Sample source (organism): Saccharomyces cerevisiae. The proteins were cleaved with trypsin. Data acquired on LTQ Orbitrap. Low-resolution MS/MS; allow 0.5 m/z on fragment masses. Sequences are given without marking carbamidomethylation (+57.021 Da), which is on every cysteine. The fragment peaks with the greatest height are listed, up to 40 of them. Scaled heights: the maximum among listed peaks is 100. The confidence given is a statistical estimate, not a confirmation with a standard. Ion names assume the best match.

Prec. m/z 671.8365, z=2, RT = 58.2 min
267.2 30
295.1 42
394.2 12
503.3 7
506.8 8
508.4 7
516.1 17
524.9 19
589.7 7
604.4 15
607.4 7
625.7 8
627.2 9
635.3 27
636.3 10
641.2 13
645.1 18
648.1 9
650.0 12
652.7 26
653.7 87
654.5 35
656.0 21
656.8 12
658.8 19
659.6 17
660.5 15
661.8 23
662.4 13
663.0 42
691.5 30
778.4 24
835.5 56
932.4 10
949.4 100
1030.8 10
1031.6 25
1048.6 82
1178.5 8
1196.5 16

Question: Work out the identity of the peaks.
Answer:
* 267.2 = a2
* 295.1 = b2
* 394.2 = b3
* 503.3 = y4
* 508.4 = b4
* 524.9 = y10^2
* 604.4 = y5
* 635.3 = b6-17
* 636.3 = b6-17 13C
* 663.0 = parent-18^2
* 691.5 = y6
* 778.4 = y7
* 835.5 = y8
* 932.4 = y9-17
* 949.4 = y9
* 1031.6 = y10-17
* 1048.6 = y10
* 1196.5 = b11

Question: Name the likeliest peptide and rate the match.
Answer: FFVNGSSTEQVK (0.99)

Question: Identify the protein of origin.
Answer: DNA repair/transcription protein MET18/MMS19 (MET18, P40469), residues 158 to 169.

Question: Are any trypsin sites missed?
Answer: None.

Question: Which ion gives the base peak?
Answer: m/z 949.4 is identified as y9, representing the last 9 residues (NGSSTEQVK), charge 1+.

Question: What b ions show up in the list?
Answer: b2, b3, b4 and b11.